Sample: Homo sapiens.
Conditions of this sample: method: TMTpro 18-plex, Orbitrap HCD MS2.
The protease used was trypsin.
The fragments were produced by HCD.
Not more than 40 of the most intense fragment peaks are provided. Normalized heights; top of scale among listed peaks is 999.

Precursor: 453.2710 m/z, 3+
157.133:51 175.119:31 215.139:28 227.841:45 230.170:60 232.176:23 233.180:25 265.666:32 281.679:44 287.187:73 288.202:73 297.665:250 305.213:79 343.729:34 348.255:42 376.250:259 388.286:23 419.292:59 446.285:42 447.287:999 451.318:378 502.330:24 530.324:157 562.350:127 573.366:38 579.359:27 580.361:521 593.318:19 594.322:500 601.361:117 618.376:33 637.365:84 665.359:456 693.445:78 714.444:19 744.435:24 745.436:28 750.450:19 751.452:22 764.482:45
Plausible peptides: {"[TMTpro]-AAM[Oxidation]ALEK[TMTpro]": 0.99}
PTMs: a TMTpro tag on the N-terminus, oxidation on M3 and a TMTpro tag on K7 | Error: -1.5 ppm | Share of listed intensity explained: 79% | From protein: Ferritin light chain (FTL, P02792) | Stretches of unproven order: none
Marked peaks: y2-H2O++ at 281.679; whole tag at 305.213; a1 at 348.255; b1 at 376.250; a2 at 419.292; b2 at 447.287; y1 at 451.318; b3-CH4SO at 530.324; y2-H2O at 562.350; y2 at 580.361; b3 at 594.322; b4-CH4SO at 601.361; a4 at 637.365; b4 at 665.359; y3 at 693.445; b5-CH4SO at 714.444; y4 at 764.482